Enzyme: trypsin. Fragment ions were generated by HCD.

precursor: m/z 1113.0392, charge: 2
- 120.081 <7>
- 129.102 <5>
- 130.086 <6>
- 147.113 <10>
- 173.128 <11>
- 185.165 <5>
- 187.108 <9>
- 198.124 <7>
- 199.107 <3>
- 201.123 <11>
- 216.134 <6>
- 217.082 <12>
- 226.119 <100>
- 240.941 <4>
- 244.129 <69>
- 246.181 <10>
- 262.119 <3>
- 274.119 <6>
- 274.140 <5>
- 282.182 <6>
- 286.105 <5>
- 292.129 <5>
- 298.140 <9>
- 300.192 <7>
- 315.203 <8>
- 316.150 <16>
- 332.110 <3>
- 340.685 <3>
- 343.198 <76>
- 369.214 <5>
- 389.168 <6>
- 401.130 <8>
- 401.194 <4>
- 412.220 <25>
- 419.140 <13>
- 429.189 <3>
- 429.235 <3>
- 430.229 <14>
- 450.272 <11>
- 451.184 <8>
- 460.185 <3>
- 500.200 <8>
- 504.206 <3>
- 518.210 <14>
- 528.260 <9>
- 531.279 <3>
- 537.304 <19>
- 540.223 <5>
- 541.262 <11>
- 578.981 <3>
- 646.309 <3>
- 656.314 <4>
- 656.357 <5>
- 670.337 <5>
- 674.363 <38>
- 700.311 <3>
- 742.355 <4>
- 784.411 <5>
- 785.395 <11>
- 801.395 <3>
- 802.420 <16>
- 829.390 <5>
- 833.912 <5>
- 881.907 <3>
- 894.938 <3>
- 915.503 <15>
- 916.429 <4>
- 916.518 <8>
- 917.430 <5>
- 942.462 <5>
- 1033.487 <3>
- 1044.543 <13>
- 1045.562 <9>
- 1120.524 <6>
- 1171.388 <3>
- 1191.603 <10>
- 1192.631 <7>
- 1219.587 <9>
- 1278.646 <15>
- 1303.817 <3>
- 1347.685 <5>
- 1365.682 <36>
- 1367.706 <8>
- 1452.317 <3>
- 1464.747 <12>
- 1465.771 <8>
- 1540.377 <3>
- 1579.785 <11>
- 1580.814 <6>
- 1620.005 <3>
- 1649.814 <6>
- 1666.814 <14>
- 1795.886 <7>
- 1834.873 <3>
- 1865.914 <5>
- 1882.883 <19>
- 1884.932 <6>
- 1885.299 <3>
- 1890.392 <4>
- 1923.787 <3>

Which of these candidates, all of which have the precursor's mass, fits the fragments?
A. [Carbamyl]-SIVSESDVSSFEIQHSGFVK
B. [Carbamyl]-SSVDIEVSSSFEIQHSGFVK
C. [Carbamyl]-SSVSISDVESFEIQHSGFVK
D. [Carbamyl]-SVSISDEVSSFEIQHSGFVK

A - [Carbamyl]-SIVSESDVSSFEIQHSGFVK. The b and y ions that match come to 20 for A, 11 for B, 10 for C and 13 for D.

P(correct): 0.99
Annotation:
- 147.113: y1
- 246.181: y2
- 450.272: y4
- 537.304: y5
- 674.363: y6
- 802.420: y7
- 915.503: y8
- 1044.543: y9
- 1191.603: y10
- 1278.646: y11
- 1365.682: y12
- 1464.747: y13
- 1579.785: y14
- 1666.814: y15
- 833.912: y15^2+
- 1882.883: y17
- 244.129: b2
- 343.198: b3
- 430.229: b4
- 646.309: b6
- 129.102: y1-18
- 130.086: y1-17
- 656.357: y6-18
- 784.411: y7-18
- 785.395: y7-17
- 226.119: b2-18
- 412.220: b4-18
- 541.262: b5-18
- 216.134: a2
- 315.203: a3
- 187.108: VS internal
- 217.082: SE internal
- 274.119: SGF-18 internal
- 274.140: VSS internal
- 282.182: IVS-18 internal
- 292.129: SGF internal
- 298.140: VSE-18 internal
- 300.192: IVS internal
- 316.150: VSE internal
- 332.110: ESD internal
- 389.168: SDVS internal
- 419.140: SESD internal
- 429.189: HSGF internal
- 429.235: IVSE internal
- 451.184: SSFE internal
- 120.081: F immonium